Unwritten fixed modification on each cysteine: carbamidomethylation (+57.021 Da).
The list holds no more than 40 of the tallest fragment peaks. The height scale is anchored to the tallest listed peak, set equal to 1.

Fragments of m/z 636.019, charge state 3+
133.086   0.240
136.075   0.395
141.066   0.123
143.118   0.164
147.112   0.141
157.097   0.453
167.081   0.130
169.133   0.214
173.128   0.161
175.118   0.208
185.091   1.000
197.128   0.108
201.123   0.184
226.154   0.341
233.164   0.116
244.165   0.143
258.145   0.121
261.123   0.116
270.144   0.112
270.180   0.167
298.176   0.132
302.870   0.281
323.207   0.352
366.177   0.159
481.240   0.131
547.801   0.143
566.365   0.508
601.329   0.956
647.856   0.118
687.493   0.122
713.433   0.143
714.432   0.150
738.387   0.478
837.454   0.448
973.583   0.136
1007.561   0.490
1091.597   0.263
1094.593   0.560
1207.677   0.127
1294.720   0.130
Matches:
- (+26)-TGIGSGLSLSGIVHPELSR: probable, 85%
- other: unlikely, 15%
PTMs: an acetaldehyde adduct on the N-terminus
Monoisotopic mass: 1905.0320 Da
Share of listed intensity explained: 57%
Protein's organism: Mus musculus
Peak identities: a2 157.097; b2-18 167.081; int(LS-28) 173.128; y1 175.118; b2 185.091; int(LS) 201.123; int(IGS) 258.145; a3 270.180; b3 298.176; b6-18 481.240; y10^2 547.801; y5 601.329; y12^2 647.856; y6 738.387; y7 837.454; y9 1007.561; y10 1094.593; y11 1207.677

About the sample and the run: Source organism: Mus musculus. Recorded for this sample: genotype: wild type; treatment: IgG control pull-down. Digestion protease: trypsin. Instrument used: Q Exactive. Fragmentation used: HCD.